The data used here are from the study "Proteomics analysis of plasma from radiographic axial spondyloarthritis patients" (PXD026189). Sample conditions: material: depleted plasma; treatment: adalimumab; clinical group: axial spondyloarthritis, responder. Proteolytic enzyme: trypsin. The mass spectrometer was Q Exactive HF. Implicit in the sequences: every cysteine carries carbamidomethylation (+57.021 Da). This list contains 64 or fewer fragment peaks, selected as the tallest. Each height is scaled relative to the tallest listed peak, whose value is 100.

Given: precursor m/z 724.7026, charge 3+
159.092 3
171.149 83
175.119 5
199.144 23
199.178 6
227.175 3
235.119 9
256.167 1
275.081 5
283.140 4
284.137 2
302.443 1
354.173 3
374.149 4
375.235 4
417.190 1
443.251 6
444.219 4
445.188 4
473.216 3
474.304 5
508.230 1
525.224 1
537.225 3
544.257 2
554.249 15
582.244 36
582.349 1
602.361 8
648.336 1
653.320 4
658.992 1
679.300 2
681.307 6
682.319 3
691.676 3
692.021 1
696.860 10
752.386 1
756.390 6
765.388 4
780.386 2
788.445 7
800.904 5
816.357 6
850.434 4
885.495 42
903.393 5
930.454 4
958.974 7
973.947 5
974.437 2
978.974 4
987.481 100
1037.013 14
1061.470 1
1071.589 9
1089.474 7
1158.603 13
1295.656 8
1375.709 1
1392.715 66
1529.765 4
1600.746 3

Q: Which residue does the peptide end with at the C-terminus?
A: Residue: arginine (R).

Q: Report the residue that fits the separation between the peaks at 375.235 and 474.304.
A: The gap comes to 99.069. The residue that fits is valine (V), residue mass 99.068.

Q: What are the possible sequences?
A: VVGGCVAHPHSWPWQVSLR - 99%

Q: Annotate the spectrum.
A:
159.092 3 W immonium
171.149 83 a2
175.119 5 y1
199.144 23 b2
199.178 6 unknown
227.175 3 unknown
235.119 9 internal HP
256.167 1 b3
275.081 5 internal GGC
283.140 4 unknown
284.137 2 internal WP
302.443 1 unknown
354.173 3 unknown
374.149 4 internal VGGC
375.235 4 y3
417.190 1 unknown
443.251 6 y7++
444.219 4 unknown
445.188 4 unknown
473.216 3 b5
474.304 5 y4
508.230 1 internal PHSW
525.224 1 unknown
537.225 3 unknown
544.257 2 unknown
554.249 15 unknown
582.244 36 unknown
582.349 1 unknown
602.361 8 y5
648.336 1 y10++
653.320 4 unknown
658.992 1 unknown
679.300 2 unknown
681.307 6 unknown
682.319 3 unknown
691.676 3 y18+++
692.021 1 unknown
696.860 10 y11++
752.386 1 a8
756.390 6 y12-H2O++
765.388 4 y12++
780.386 2 b8
788.445 7 y6
800.904 5 y13++
816.357 6 unknown
850.434 4 y14++
885.495 42 y7
903.393 5 unknown
930.454 4 y15++
958.974 7 y16++
973.947 5 unknown
974.437 2 unknown
978.974 4 y17-NH3++
987.481 100 y17++
1037.013 14 y18++
1061.470 1 unknown
1071.589 9 y8
1089.474 7 unknown
1158.603 13 y9
1295.656 8 y10
1375.709 1 y11-NH3
1392.715 66 y11
1529.765 4 y12
1600.746 3 unknown